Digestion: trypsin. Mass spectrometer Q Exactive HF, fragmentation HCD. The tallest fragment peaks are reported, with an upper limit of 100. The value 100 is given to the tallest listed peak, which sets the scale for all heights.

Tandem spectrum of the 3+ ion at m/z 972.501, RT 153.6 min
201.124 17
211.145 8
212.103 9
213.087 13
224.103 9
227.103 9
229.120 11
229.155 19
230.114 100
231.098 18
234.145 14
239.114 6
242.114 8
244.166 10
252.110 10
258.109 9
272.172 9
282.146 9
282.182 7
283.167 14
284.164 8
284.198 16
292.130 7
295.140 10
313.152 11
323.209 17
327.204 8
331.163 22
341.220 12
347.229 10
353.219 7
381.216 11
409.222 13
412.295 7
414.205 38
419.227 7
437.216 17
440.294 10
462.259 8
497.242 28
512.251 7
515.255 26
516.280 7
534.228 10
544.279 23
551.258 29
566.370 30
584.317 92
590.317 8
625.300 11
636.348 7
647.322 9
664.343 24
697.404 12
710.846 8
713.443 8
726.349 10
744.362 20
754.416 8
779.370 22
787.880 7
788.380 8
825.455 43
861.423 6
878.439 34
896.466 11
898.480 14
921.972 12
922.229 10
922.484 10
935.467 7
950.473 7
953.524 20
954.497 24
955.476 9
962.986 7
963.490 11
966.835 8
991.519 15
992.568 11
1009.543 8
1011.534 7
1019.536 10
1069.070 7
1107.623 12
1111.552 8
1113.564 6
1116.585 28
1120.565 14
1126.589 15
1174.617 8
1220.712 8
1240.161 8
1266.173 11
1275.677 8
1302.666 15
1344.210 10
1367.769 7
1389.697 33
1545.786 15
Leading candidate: LGEHNIN[+0.9840]VLEGNEQFIDAAN[+0.9840]IIKHPK
Conf.: good
Modifications: deamidation on N7 and deamidation on N20 | Elemental formula: C129H203N35O42 | Matched intensity: 24% | Bonds covered: 12 of 25 | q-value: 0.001 | Measured neutral mass: 2914.481 Da
Assignments:
244.166 → y2
1107.623 → y10
1220.712 → y11
1367.769 → y12
898.480 → y16++
962.986 → y17++
1019.536 → y18++
1069.070 → y19++
1126.589 → y20++
1240.161 → y22++
437.216 → b4
551.258 → b5
664.343 → b6
779.370 → b7
878.439 → b8
991.519 → b9
1120.565 → b10
710.846 → b13++
1174.617 → y21-NH3++
282.146 → b3-H2O
534.228 → b5-NH3
647.322 → b6-NH3
861.423 → b8-NH3
409.222 → a4
636.348 → a6
966.835 → prec-NH3+++
258.109 → int. DAA
963.490 → y17++ isotope